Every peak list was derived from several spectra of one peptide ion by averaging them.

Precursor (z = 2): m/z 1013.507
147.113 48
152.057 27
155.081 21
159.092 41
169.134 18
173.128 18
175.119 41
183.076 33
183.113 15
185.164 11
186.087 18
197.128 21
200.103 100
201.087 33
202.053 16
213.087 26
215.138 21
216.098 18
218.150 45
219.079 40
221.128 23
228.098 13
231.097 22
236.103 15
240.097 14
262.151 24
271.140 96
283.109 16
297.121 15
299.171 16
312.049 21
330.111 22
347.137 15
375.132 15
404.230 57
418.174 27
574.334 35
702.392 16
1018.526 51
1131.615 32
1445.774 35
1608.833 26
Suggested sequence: AQAM[Oxidation]YGGSLLSTQQGLWAK (prob. 99%)
Chemical formula: C89H140N24O28S
Theoretical neutral mass: 2024.9990 Da
Explained intensity: 60%
Taxon: Escherichia coli
Stretches of unproven order: A1-Q2, G6-L9, S11-Q13, G15-L16
Fragment ions:
200.103 b2
271.140 b3
404.230 y3
1018.526 y9
147.113 y1
218.150 y2
159.092 imm(W)
219.079 AM[Oxidation] internal
574.334 y5
1445.774 y14
183.076 b2-NH3
1131.615 y10
418.174 b4
1608.833 y15
186.087 QG internal
299.171 QGL internal
702.392 y6
347.137 QAM[Oxidation] internal

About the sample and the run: Taxonomy: Escherichia coli. Which fragmentation method? HCD.